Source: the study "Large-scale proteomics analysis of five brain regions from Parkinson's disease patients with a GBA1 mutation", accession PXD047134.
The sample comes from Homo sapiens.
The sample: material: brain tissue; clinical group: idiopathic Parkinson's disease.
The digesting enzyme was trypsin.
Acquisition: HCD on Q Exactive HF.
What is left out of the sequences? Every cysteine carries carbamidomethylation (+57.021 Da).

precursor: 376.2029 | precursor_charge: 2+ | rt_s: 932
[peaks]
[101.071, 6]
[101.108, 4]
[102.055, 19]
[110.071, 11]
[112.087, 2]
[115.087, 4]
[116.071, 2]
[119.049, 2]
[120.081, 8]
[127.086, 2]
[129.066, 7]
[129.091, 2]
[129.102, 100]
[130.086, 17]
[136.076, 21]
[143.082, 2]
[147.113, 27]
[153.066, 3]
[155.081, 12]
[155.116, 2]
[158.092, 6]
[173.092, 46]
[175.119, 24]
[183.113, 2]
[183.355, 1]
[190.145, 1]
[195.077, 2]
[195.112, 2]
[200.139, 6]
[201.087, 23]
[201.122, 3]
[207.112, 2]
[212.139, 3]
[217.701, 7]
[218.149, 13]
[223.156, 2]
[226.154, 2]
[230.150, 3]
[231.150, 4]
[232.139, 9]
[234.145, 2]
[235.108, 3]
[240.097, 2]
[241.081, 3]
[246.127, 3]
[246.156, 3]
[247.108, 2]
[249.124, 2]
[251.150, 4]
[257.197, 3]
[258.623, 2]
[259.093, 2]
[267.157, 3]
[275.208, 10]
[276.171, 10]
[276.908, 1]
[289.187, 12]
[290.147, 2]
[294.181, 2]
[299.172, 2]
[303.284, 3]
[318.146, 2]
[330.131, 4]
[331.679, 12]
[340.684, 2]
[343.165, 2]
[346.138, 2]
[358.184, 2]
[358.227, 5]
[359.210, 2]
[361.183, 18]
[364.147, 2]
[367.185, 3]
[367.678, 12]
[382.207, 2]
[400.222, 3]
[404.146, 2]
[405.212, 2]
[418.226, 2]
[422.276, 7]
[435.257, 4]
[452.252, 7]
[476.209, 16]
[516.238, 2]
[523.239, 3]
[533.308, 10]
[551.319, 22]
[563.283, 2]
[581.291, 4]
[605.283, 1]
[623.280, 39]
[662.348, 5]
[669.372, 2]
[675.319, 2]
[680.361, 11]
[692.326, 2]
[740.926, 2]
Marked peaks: 101.11: K immonium, 102.06: E immonium, 129.10: y1-H2O, 130.09: y1-NH3, 136.08: Y immonium, 147.11: y1, 173.09: a2, 200.14: y2-H2O, 201.09: b2, 201.12: y2-NH3, 218.15: y2, 331.68: y6-H2O++, 340.68: y6++, 346.14: b3-H2O, 364.15: b3, 405.21: internal YAVA, 551.32: y5, 662.35: y6-H2O, 680.36: y6
Possible identities:
- AEYAVAK, 95%
Chemical formula: C34H54N8O11; Matched intensity: 47%; Species: Homo sapiens; Observed mass: 750.391 Da; Residues the ladder does not order: A4-V5